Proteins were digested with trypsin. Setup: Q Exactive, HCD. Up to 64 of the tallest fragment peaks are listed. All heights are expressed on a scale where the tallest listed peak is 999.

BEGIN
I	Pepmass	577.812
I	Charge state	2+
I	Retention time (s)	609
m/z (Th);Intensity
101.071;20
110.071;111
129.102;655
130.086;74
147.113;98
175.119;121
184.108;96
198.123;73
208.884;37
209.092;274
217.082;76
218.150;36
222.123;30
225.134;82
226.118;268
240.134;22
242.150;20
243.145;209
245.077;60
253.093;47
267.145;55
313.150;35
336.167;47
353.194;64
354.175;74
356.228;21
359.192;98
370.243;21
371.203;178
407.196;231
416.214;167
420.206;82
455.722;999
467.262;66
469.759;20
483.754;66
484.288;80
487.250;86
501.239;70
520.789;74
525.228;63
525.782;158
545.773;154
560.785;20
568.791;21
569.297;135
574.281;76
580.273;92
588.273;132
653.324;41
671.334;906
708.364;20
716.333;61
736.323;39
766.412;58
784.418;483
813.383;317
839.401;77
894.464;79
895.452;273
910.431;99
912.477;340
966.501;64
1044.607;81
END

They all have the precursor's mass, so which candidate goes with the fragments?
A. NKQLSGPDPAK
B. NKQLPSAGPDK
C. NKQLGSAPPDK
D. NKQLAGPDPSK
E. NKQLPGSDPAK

Pick B, NKQLPSAGPDK. Tally of matched b and y ions: 10 for A, 13 for B, 10 for C, 9 for D and 11 for E.

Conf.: confident
Ions assigned: 147.113 (y1) | 359.192 (y3) | 416.214 (y4) | 487.250 (y5) | 574.281 (y6) | 671.334 (y7) | 336.167 (y7^2) | 784.418 (y8) | 912.477 (y9) | 520.789 (y10^2) | 243.145 (b2) | 371.203 (b3) | 484.288 (b4) | 129.102 (y1-H2O) | 130.086 (y1-NH3) | 653.324 (y7-H2O) | 766.412 (y8-H2O) | 894.464 (y9-H2O) | 895.452 (y9-NH3) | 225.134 (b2-H2O) | 226.118 (b2-NH3) | 353.194 (b3-H2O) | 354.175 (b3-NH3) | 467.262 (b4-NH3) | 569.297 (precursor-NH3^2) | 242.150 (internal QL) | 313.150 (internal PSAG) | 370.243 (internal KQL) | 525.228 (internal PSAGPD) | 101.071 (imm. Q)